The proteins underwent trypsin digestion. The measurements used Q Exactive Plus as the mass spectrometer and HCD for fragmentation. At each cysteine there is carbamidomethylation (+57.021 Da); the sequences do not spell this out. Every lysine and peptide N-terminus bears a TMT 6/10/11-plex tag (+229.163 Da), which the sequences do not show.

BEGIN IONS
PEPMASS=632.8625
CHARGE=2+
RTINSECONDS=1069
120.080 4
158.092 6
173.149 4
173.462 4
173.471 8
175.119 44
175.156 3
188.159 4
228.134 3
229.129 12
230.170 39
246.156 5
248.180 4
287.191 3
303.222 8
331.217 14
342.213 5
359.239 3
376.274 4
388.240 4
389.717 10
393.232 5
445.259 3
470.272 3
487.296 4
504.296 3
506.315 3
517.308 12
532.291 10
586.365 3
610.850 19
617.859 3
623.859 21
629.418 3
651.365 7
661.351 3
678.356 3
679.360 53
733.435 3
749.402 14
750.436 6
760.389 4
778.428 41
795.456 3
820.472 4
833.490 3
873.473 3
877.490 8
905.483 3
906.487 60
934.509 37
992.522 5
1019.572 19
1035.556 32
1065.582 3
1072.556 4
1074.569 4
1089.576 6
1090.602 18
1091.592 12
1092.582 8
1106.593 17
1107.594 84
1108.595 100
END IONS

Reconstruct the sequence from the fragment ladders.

At charge 2+, a precursor m/z of 632.8625 gives a neutral mass of 1263.710 Da.

Here is the y series, read from the C-terminus and starting from water plus a proton (19.018):
y1 175.119: +156.101 = R
y2 246.156: +71.037 = A
y3 359.239: +113.083 = L/I
y4 487.296: +128.057 = Q
y5 586.365: +99.069 = V
y6 733.435: +147.070 = F
y7 820.472: +87.037 = S
y8 877.490: +57.018 = G
y9 934.509: +57.019 = G
The gap from the last y ion to the whole peptide (MH+) is 330.21, which corresponds to T with the terminal +229.16

b ladder, read from the N-terminal end, beginning with a proton (1.007):
b1 331.217: +330.210 = T with the terminal +229.16
b2 388.240: +57.023 = G
b3 445.259: +57.019 = G
b4 532.291: +87.032 = S
b5 679.360: +147.069 = F
b6 778.428: +99.068 = V
b7 906.487: +128.059 = Q
b8 1019.572: +113.085 = L/I
b9 1090.602: +71.030 = A
Last b -> MH+ - H2O (whole peptide): 156.11 = R

The match is the peptide TGGSFVQIAR. Its calculated mass is 1263.714 Da. The masses do not tell L from I, so that choice is not read from the ladders.

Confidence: 99%
What each peak is:
mz,ion
175.119,y1 +R
246.156,y2 +A
359.239,y3 +I
487.296,y4 +Q
586.365,y5 +V
733.435,y6 +F
820.472,y7 +S
877.490,y8 +G
934.509,y9 +G
331.217,b1 +T
388.240,b2 +G
445.259,b3 +G
532.291,b4 +S
679.360,b5 +F
778.428,b6 +V
906.487,b7 +Q
1019.572,b8 +I
1090.602,b9 +A
158.092,y1-17
229.129,y2-17
342.213,y3-17
470.272,y4-17
661.351,b5-18
303.222,a1
504.296,a4
651.365,a5
750.436,a6
623.859,precursor-18^2+
228.134,internal-VQ
120.080,F immonium
230.170,cleaved tag
Probably mixed in: YIQDVSGVR, charge 2, m/z 633.35; its peaks: b2 506.315, y5 517.308, b4 749.402, y7 760.389, y8 873.473, b7 992.522, b8 1091.592